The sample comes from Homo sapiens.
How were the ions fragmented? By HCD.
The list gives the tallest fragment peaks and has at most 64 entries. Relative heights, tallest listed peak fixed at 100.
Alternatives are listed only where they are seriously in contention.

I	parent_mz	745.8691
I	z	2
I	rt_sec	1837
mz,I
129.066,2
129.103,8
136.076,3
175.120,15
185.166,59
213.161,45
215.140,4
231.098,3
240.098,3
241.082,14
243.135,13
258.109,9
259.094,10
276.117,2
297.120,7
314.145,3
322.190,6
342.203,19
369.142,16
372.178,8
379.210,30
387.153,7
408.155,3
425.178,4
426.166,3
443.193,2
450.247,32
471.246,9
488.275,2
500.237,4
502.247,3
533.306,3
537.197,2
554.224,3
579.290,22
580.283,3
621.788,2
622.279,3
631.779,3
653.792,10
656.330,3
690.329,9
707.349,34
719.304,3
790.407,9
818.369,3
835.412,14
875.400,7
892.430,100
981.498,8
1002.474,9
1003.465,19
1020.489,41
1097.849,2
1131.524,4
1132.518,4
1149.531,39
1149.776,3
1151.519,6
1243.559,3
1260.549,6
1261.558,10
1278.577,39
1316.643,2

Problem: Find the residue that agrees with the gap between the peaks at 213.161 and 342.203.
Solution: A residue mass of 129.043, that of glutamate (E), matches the observed gap of 129.042.

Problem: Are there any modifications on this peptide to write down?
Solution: None to report.

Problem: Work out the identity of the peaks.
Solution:
175.120: y1 +R
322.190: y2 +F
379.210: y3 +G
450.247: y4 +A
579.290: y5 +E
707.349: y6 +Q
835.412: y7 +Q
892.430: y8 +G
1020.489: y9 +Q
1149.531: y10 +E
1278.577: y11 +E
213.161: b2 +VL
342.203: b3 +E
471.246: b4 +E
656.330: b6 +QG
690.329: y6-NH3
875.400: y8-NH3
1002.474: y9-H2O
1003.465: y9-NH3
1131.524: y10-H2O
1261.558: y11-NH3
185.166: a2
129.066: internal-AG
215.140: internal-LE-CO
231.098: internal-EE-CO
240.098: internal-EQ-H2O
241.082: internal-EE-H2O
243.135: internal-LE
258.109: internal-EQ
259.094: internal-EE
314.145: internal-QGQ
369.142: internal-EEQ-H2O
372.178: internal-LEE
387.153: internal-EEQ
443.193: internal-EQGQ
500.237: internal-LEEQ
1132.518: y10-H2O M+1

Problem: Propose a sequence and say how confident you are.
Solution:
1) VLEEQGQQEAGFR [99%]

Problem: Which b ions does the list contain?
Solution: b2, b3, b4 and b6.

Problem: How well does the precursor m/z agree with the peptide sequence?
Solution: Computed m/z 745.8653, giving +5.0 ppm error.

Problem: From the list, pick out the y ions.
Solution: y1, y2, y3, y4, y5, y6, y7, y8, y9, y10 and y11.